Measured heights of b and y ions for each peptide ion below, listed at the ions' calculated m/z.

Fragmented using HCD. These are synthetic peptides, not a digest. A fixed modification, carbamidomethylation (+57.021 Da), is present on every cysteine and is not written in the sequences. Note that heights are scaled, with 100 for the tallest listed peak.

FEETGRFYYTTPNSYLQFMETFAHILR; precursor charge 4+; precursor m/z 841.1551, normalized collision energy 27
    (175.119 7) [y1+]
    (269.677 2) [y4++]
    (277.118 31) [b2+]
    (288.203 6) [y2+]
    (305.195 1) [y5++]
    (378.729 2) [y6++]
    (401.287 5) [y3+]
    (406.161 5) [b3+]
    (429.253 4) [y7++]
    (434.203 3) [b7++]
    (493.775 4) [y8++]
    (507.209 2) [b4+]
    (515.735 8) [b8++]
    (538.346 12) [y4+]
    (559.295 2) [y9++]
    (597.267 10) [b9++]
    (609.383 12) [y5+]
    (632.829 6) [y10++]
    (647.791 10) [b10++]
    (656.333 73) [y16+++]
    (690.016 12) [y17+++]
    (696.858 9) [y11++]
    (698.314 5) [b11++]
    (720.331 4) [b6+]
    (753.400 12) [y12++]
    (756.452 8) [y6+]
    (832.407 29) [y20+++]
    (834.932 8) [y13++]
    (857.499 13) [y7+]
    (867.400 5) [b7+]
    (878.448 14) [y14++]
    (935.469 12) [y15++]
    (952.471 2) [y23+++]
    (983.996 100) [y16++]
    (1029.167 10) [y25+++]
    (1030.463 18) [b8+]
    (1034.520 14) [y17++]
    (1085.043 7) [y18++]
    (1117.582 11) [y9+]
    (1193.526 11) [b9+]
    (1264.651 11) [y10+]
    (1294.574 7) [b10+]
    (1392.709 6) [y11+]
    (1395.622 21) [b11+]
    (1505.793 3) [y12+]

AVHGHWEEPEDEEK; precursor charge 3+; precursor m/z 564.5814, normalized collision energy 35
    (147.113 31) [y1+]
    (171.113 17) [b2+]
    (251.630 3) [b5++]
    (276.155 22) [y2+]
    (308.172 19) [b3+]
    (344.669 24) [b6++]
    (365.193 9) [b4+]
    (373.664 53) [y6++]
    (405.198 18) [y3+]
    (409.191 38) [b7++]
    (438.185 6) [y7++]
    (473.712 27) [b8++]
    (502.252 39) [b5+]
    (520.225 20) [y4+]
    (522.238 9) [b9++]
    (644.273 10) [b11++]
    (649.268 17) [y5+]
    (664.276 12) [y10++]
    (688.331 13) [b6+]
    (692.786 14) [y11++]
    (708.794 4) [b12++]
    (746.320 100) [y6+]
    (761.316 32) [y12++]
    (817.374 15) [b7+]
    (875.363 20) [y7+]
    (946.417 19) [b8+]
    (1004.405 14) [y8+]
    (1190.485 13) [y9+]

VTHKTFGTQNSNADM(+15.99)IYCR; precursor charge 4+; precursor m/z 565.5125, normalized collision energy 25
    (175.119 6) [y1+]
    (201.123 4) [b2+]
    (249.610 5) [y3++]
    (306.152 4) [y4++]
    (335.150 16) [y2+]
    (338.182 2) [b3+]
    (379.670 14) [y5++]
    (436.735 3) [b8++]
    (437.183 6) [y6++]
    (439.218 1) [b12+++]
    (462.897 6) [b13+++]
    (472.702 4) [y7++]
    (498.213 100) [y3+]
    (500.764 7) [b9++]
    (501.239 3) [b14+++]
    (550.251 14) [b15+++]
    (557.786 9) [b10++]
    (567.325 2) [b5+]
    (601.302 9) [b11++]
    (611.297 51) [y4+]
    (658.323 27) [b12++]
    (693.842 19) [b13++]
    (714.393 2) [b6+]
    (751.355 53) [b14++]
    (758.332 16) [y5+]
    (824.873 36) [b15++]
    (872.462 2) [b8+]
    (873.359 9) [y6+]
    (881.415 4) [b16++]
    (944.396 3) [y7+]
    (1000.521 2) [b9+]
    (1058.439 1) [y8+]
    (1114.564 1) [b10+]

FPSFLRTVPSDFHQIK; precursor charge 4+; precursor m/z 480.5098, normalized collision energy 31
    (147.113 50) [y1+]
    (245.128 20) [b2+]
    (260.197 19) [y2+]
    (263.161 28) [y4++]
    (332.160 6) [b3+]
    (336.695 100) [y5++]
    (388.255 19) [y3+]
    (394.208 5) [y6++]
    (425.235 3) [b7++]
    (437.725 4) [y7++]
    (474.769 4) [b8++]
    (486.251 86) [y8++]
    (525.314 38) [y4+]
    (529.960 13) [y13+++]
    (558.970 54) [y14+++]
    (591.321 85) [y15+++]
    (624.325 8) [b11++]
    (664.359 13) [y11++]
    (672.383 33) [y5+]
    (720.902 22) [y12++]
    (787.410 24) [y6+]
    (794.436 44) [y13++]
    (837.952 87) [y14++]
    (874.442 30) [y7+]
    (948.530 7) [b8+]
    (971.495 62) [y8+]
    (1247.642 7) [b11+]

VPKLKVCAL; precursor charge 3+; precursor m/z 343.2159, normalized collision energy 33
    (132.102 100) [y1+]
    (197.128 13) [b2+]
    (203.139 15) [y2+]
    (283.705 6) [b5++]
    (325.223 8) [b3+]
    (363.170 19) [y3+]
    (438.307 13) [b4+]
    (462.238 7) [y4+]
    (464.786 7) [y8++]
    (566.402 18) [b5+]
    (590.333 22) [y5+]
    (703.417 28) [y6+]
    (831.512 24) [y7+]

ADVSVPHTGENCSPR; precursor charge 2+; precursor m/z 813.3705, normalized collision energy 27
    (286.140 6) [b3+]
    (373.172 13) [b4+]
    (472.240 4) [b5+]
    (529.228 7) [y9++]
    (577.754 91) [y10++]
    (627.288 7) [y11++]
    (633.277 3) [y5+]
    (670.804 6) [y12++]
    (706.352 3) [b7+]
    (720.338 23) [y13++]
    (807.400 3) [b8+]
    (819.341 8) [y7+]
    (920.389 13) [y8+]
    (1057.448 6) [y9+]
    (1154.501 100) [y10+]
    (1340.601 2) [y12+]

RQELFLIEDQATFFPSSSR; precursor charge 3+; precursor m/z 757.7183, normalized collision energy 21
    (267.138 11) [y5++]
    (340.672 6) [y6++]
    (394.227 9) [b6++]
    (414.206 3) [y7++]
    (414.210 3) [b3+]
    (436.215 3) [y4+]
    (450.769 16) [b7++]
    (464.730 6) [y8++]
    (515.290 12) [b8++]
    (527.294 7) [b4+]
    (533.268 100) [y5+]
    (564.278 3) [y10++]
    (572.803 7) [b9++]
    (636.833 14) [b10++]
    (672.351 53) [b11++]
    (674.362 18) [b5+]
    (680.336 71) [y6+]
    (722.875 25) [b12++]
    (787.446 55) [b6+]
    (796.409 5) [b13++]
    (827.405 49) [y7+]
    (869.944 10) [b14++]
    (900.530 38) [b7+]
    (928.452 57) [y8+]
    (999.489 27) [y9+]
    (1029.573 15) [b8+]
    (1127.548 5) [y10+]
    (1144.600 9) [b9+]
    (1242.575 6) [y11+]
    (1272.658 6) [b10+]
    (1343.695 6) [b11+]
    (1371.618 4) [y12+]

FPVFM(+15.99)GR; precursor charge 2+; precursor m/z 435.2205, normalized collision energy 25
    (175.119 1) [y1+]
    (232.140 1) [y2+]
    (245.128 10) [b2+]
    (263.626 1) [y4++]
    (313.160 2) [y5++]
    (344.197 3) [b3+]
    (361.686 100) [y6++]
    (379.176 3) [y3+]
    (491.265 1) [b4+]
    (526.244 24) [y4+]
    (625.313 26) [y5+]
    (638.301 1) [b5+]
    (722.365 11) [y6+]

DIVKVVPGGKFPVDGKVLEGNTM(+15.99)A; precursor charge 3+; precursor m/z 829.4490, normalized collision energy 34
    (229.118 100) [b2+]
    (237.090 51) [y2+]
    (328.187 47) [b3+]
    (338.138 31) [y3+]
    (452.181 2) [y4+]
    (456.282 23) [b4+]
    (509.202 5) [y5+]
    (555.350 96) [b5+]
    (570.842 24) [b11++]
    (619.369 4) [b12++]
    (625.308 1) [y12++]
    (638.245 4) [y6+]
    (654.419 68) [b6+]
    (668.903 2) [b13++]
    (673.835 4) [y13++]
    (726.417 4) [b14++]
    (751.329 5) [y7+]
    (751.471 3) [b7+]
    (818.975 2) [b16++]
    (850.398 2) [y8+]
    (865.514 10) [b9+]
    (916.964 12) [y18++]
    (966.498 3) [y19++]
    (993.609 7) [b10+]
    (1035.514 6) [y10+]
    (1075.104 2) [b21++]
    (1125.628 2) [b22++]
    (1140.678 7) [b11+]
    (1150.541 6) [y11+]
    (1249.609 3) [y12+]
    (1346.662 9) [y13+]

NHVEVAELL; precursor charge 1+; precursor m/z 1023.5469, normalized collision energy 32
    (252.109 100) [b2+]
    (351.178 74) [b3+]
    (480.220 82) [b4+]
    (579.289 47) [b5+]
    (650.326 29) [b6+]
    (779.368 41) [b7+]
    (892.452 16) [b8+]
    (909.504 3) [y8+]

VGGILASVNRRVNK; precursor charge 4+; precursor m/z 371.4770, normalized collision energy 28
    (131.081 1) [y2++]
    (147.113 1) [y1+]
    (157.097 3) [b2+]
    (214.119 1) [b3+]
    (261.156 1) [y2+]
    (324.861 1) [y8+++]
    (327.203 1) [b4+]
    (348.540 1) [y9+++]
    (360.224 1) [y3+]
    (386.235 4) [y10+++]
    (393.738 1) [y6++]
    (423.930 1) [y11+++]
    (440.287 1) [b5+]
    (442.937 1) [y12+++]
    (443.272 2) [y7++]
    (446.265 1) [b13+++]
    (461.944 1) [y13+++]
    (486.789 16) [y8++]
    (516.325 1) [y4+]
    (522.307 71) [y9++]
    (562.338 1) [b11++]
    (578.849 100) [y10++]
    (635.391 6) [y11++]
    (663.902 1) [y12++]
    (668.894 1) [b13++]
    (786.469 1) [y6+]

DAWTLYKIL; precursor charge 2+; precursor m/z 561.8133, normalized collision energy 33
    (132.102 100) [y1+]
    (187.071 48) [b2+]
    (245.186 55) [y2+]
    (325.218 1) [y5++]
    (373.151 59) [b3+]
    (373.281 84) [y3+]
    (439.724 1) [b7++]
    (468.781 14) [y7++]
    (474.198 43) [b4+]
    (536.344 61) [y4+]
    (587.282 22) [b5+]
    (649.428 40) [y5+]
    (750.346 15) [b6+]
    (750.476 66) [y6+]
    (878.441 3) [b7+]
    (936.555 10) [y7+]
    (991.525 18) [b8+]

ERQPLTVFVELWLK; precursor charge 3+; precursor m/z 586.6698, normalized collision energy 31
    (147.113 20) [y1+]
    (256.135 10) [b4++]
    (260.197 20) [y2+]
    (286.151 6) [b2+]
    (312.677 4) [b5++]
    (363.201 25) [b6++]
    (394.239 4) [y6++]
    (412.735 14) [b7++]
    (414.210 53) [b3+]
    (446.276 32) [y3+]
    (467.773 10) [y7++]
    (486.269 6) [b8++]
    (559.360 33) [y4+]
    (600.325 3) [b10++]
    (624.346 36) [b5+]
    (688.403 86) [y5+]
    (725.394 64) [b6+]
    (787.471 93) [y6+]
    (806.448 10) [b13++]
    (824.462 81) [b7+]
    (934.540 100) [y7+]
    (971.531 30) [b8+]
    (1033.608 20) [y8+]
    (1134.656 16) [y9+]

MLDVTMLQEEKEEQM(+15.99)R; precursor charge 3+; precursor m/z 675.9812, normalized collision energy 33
    (175.119 11) [y1+]
    (245.132 66) [b2+]
    (322.154 4) [y2+]
    (360.159 100) [b3+]
    (450.213 14) [y3+]
    (459.227 4) [b4+]
    (547.743 4) [y8++]
    (560.275 19) [b5+]
    (579.255 22) [y4+]
    (611.772 13) [y9++]
    (668.314 32) [y10++]
    (708.298 31) [y5+]
    (733.834 31) [y11++]
    (784.358 81) [y12++]
    (833.892 35) [y13++]
    (836.393 29) [y6+]
    (891.406 96) [y14++]
    (947.948 27) [y15++]
    (965.436 28) [y7+]
    (1094.478 35) [y8+]
    (1222.537 29) [y9+]
    (1335.621 17) [y10+]